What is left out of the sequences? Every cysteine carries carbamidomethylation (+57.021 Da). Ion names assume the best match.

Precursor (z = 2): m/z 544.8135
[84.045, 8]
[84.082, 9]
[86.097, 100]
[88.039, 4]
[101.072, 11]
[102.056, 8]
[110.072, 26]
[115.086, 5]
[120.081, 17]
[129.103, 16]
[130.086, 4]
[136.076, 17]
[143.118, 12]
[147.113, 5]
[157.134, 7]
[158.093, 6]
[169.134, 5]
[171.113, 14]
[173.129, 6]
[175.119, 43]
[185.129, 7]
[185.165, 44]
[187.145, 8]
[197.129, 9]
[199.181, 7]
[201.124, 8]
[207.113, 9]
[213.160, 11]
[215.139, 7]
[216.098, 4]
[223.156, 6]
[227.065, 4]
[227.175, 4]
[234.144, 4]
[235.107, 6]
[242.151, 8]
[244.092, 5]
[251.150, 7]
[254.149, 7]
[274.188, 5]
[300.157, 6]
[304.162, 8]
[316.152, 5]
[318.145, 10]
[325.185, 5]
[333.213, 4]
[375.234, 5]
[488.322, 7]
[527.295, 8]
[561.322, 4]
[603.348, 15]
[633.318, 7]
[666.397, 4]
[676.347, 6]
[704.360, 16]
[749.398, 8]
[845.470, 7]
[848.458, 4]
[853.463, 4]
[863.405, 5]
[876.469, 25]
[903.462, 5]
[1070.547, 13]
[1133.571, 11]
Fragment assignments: [(84.045, "E-H2O immonium"), (84.082, "K-NH3 immonium"), (86.097, "L/I immonium"), (88.039, "D immonium"), (102.056, "E immonium"), (129.103, "y1-H2O"), (130.086, "y1-NH3"), (147.113, "y1"), (185.165, "a2"), (213.160, "b2"), (234.144, "y2"), (316.152, "int(SLD)"), (333.213, "y3"), (561.322, "y5"), (676.347, "y6"), (876.469, "y8")]
First choice: VISLDVEVSK (prob. 99%)
Molecular formula: C48H85N11O17
Backbone bonds with an ion: 6 of 9
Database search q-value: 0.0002
Taxon: Streptomyces rimosus
Precursor neutral mass: 1087.612 Da
Residues whose order the peaks leave open: V1-I2, S3-L4, V6-E7

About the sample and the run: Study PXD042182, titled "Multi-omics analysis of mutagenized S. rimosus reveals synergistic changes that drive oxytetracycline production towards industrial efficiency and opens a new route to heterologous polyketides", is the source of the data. In terms of species, the sample is from Streptomyces rimosus subsp. rimosus. Sample details: material: cells. Digestion enzyme: trypsin. MS/MS acquired on Q Exactive HF. Processing: isotope clusters collapsed and converted to charge 1; other peaks left as measured.